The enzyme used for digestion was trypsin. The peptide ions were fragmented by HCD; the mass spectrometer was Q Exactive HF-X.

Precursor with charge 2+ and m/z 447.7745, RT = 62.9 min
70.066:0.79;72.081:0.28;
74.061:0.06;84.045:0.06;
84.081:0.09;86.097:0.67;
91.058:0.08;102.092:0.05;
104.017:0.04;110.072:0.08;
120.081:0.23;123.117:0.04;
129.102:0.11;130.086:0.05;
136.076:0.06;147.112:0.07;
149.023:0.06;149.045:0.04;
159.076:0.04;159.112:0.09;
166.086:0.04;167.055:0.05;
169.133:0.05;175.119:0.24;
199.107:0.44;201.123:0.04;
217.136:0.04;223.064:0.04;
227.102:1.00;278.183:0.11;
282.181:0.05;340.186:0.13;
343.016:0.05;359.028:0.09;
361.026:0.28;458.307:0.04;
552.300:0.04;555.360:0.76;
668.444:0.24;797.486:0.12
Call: PELPALVR
Match confidence: 98%
Modifications: none | Matched intensity: 72% | Bonds covered: 5 of 7 | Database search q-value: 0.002 | Cleavage: one end was not made by the enzyme
Annotation: 175.119 [y1], 458.307 [y4], 555.360 [y5], 278.183 [y5++], 668.444 [y6], 797.486 [y7], 227.102 [b2], 340.186 [b3], 199.107 [a2], 282.181 [int LPA], 70.066 [imm(P)], 72.081 [imm(V)], 84.045 [imm(E-H2O)], 86.097 [imm(L/I)]